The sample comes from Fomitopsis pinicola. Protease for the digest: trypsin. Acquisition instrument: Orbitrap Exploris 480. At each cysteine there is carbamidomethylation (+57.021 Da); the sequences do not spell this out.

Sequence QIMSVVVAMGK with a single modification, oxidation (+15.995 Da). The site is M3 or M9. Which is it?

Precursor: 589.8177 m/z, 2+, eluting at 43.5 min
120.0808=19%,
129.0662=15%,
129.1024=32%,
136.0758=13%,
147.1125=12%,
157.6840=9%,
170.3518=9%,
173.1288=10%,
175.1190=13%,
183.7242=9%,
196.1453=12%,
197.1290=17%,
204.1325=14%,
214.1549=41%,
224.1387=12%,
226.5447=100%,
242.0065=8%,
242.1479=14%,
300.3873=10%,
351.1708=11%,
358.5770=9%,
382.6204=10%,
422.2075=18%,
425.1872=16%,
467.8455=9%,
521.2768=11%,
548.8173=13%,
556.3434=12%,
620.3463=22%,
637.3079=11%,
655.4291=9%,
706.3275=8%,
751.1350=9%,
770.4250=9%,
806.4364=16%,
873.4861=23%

The modified site is M9, giving QIMSVVVAM[Oxidation]GK. Evidence: y4 at 422.2075, y6 at 620.3463 and y8 at 806.4364. Fits M9. Does not fit M3.

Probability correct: 99%
Matched peaks: 214.15 (a2), 129.10 (y1-18), 873.49 (y9-64), 620.35 (y6), 422.21 (y4), 806.44 (y8), 204.13 (y2), 242.15 (b2), 556.34 (y6-64), 147.11 (y1), 224.14 (b2-18), 351.17 (y3), 521.28 (y5)